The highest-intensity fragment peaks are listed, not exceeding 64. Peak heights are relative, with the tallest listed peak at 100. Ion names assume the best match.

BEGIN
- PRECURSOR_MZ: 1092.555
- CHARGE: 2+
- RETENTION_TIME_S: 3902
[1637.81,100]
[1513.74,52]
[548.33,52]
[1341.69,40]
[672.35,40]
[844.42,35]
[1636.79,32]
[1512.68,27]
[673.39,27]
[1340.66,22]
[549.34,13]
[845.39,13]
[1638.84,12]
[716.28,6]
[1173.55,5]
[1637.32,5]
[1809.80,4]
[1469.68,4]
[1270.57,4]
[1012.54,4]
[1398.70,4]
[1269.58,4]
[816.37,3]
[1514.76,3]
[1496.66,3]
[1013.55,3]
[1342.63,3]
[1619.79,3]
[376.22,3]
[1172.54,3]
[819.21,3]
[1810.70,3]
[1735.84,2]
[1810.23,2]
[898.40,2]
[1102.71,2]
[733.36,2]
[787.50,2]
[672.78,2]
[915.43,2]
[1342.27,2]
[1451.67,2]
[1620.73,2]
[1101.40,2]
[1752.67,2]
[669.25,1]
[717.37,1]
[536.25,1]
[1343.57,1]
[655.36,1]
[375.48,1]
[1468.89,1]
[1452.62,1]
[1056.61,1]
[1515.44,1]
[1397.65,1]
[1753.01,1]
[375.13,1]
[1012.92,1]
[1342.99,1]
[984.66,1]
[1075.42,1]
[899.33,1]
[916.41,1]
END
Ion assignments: 376.22 b1, 548.33 b3, 549.34 b3 M+1, 672.35 y6, 716.28 b5, 717.37 b5 M+1, 816.37 a6, 844.42 b6, 845.39 b6 M+1, 898.40 y8-NH3, 899.33 y8-NH3 M+1, 915.43 y8, 916.41 y8 M+1, 1012.54 b8, 1172.54 y10, 1269.58 b10, 1340.66 y12, 1397.65 b11, 1512.68 b12, 1619.79 y15-NH3, 1620.73 y15-NH3 M+1, 1636.79 y15, 1809.80 b15
Putative peptide: (tmtpro)-AGDPAQPAAWQDPAELSR
P(correct): 99%
Mods: a TMTpro tag on the N-terminus; Theoretical neutral mass: 2183.0932 Da; Intensity explained: 47%; Cleavages seen: 9 of 17; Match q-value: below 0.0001; Protein match: Glycoside hydrolase (KY5_1385c, A0A291Q4G2); Residues: 348-365; Species: Streptomyces formicae; Observed mass: 2183.095 Da; Stretches of unproven order: G2-D3, P4-A5, P7-A8, A9-W10, P13-E15, L16-R18

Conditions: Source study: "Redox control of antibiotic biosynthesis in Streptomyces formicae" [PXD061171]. Derived from Streptomyces formicae. Experimental condition: material: whole-cell biomass; medium: SFM agar; time: 5 days growth. Enzyme: trypsin. The peptide ions were fragmented by CID; the mass spectrometer was Orbitrap Eclipse. Fragment tolerance: 0.5 m/z.